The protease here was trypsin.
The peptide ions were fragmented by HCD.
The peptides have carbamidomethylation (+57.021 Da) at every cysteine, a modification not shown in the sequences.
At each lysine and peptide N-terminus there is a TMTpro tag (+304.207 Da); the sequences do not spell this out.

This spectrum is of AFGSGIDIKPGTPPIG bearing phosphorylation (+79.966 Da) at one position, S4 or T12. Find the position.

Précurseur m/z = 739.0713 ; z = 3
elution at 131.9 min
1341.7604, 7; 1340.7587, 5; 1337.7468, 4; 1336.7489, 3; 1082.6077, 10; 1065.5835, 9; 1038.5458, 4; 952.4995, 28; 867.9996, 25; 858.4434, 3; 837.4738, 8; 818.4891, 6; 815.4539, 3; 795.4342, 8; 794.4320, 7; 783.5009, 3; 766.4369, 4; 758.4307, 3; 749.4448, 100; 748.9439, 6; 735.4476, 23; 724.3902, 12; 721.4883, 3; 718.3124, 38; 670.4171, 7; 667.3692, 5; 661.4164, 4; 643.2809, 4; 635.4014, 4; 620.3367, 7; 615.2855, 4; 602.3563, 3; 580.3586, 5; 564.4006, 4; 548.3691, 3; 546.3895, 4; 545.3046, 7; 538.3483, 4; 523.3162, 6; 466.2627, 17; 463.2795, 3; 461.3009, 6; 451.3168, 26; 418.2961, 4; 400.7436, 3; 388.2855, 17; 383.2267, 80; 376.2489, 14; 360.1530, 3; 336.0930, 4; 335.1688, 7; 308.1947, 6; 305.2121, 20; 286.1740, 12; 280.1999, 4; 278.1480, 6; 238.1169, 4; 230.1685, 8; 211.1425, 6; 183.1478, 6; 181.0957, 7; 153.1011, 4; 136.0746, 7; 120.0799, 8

Agreement with y7 at 718.3124, b9²⁺ at 749.4448 and b7 at 952.4995 is found for T12 but not for S4. The modification resides on T12; written in full, AFGSGIDIKPGT[Phospho]PPIG.

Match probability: 0.99
Peaks accounted for: {"y3": 286.1740, "y4": 383.2267, "y7": 718.3124, "b1": 376.2489, "b2": 523.3162, "b4": 667.3692, "b5": 724.3902, "b6": 837.4738, "b7": 952.4995, "b8": 1065.5835, "b9²⁺": 749.4448, "y5-H3PO4": 466.2627, "y7-H3PO4": 620.3367, "b12-H3PO4²⁺": 867.9996, "int PI-CO": 183.1478, "int PI": 211.1425, "int PPI": 308.1947, "int PGT[Phospho]": 336.0930, "int IK": 546.3895, "int PGT[Phospho]PPI": 643.2809, "int DIK": 661.4164, "Imm-F": 120.0799, "intact tag": 305.2121}